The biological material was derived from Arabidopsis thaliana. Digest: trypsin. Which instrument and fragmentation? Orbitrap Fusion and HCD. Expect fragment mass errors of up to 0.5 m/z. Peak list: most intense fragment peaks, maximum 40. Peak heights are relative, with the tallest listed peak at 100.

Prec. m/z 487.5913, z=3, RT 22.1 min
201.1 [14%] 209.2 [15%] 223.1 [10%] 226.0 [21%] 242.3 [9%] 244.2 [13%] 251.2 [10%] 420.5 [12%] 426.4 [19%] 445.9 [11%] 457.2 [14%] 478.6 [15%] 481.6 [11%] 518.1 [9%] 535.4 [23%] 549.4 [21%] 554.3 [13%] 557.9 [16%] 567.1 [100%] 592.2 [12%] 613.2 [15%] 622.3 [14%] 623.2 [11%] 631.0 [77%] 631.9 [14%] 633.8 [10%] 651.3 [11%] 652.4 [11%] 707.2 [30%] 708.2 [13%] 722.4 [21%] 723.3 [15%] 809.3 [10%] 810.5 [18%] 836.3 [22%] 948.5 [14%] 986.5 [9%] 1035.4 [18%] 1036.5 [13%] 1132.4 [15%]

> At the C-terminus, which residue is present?
Lysine, written K.

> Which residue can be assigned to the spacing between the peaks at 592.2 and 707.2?
The peaks are 115.0 apart, matching aspartate (D) with residue mass 115.0.

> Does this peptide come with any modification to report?
No, there is none to report.

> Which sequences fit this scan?
SIKPSLKDENSDK (0.99)

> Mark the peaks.
y10 2+ = 567.1; y11 2+ = 631.0; y6 = 707.2; b8-H2O 2+ or b4 = 426.4; y9 = 1035.4; y10-H2O 2+ = 557.9; y10 = 1132.4; b2 = 201.1; y8 = 948.5; y2-H2O = 244.2; y9 isotope = 1036.5; y6 isotope = 708.2; y5 = 592.2; parent-H2O 3+ = 481.6; y9 2+ = 518.1

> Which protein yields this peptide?
non-specific serine/threonine protein kinase (SRPK4, F4J982), residues 472 to 484; the same sequence is also encoded elsewhere (other genes: 5).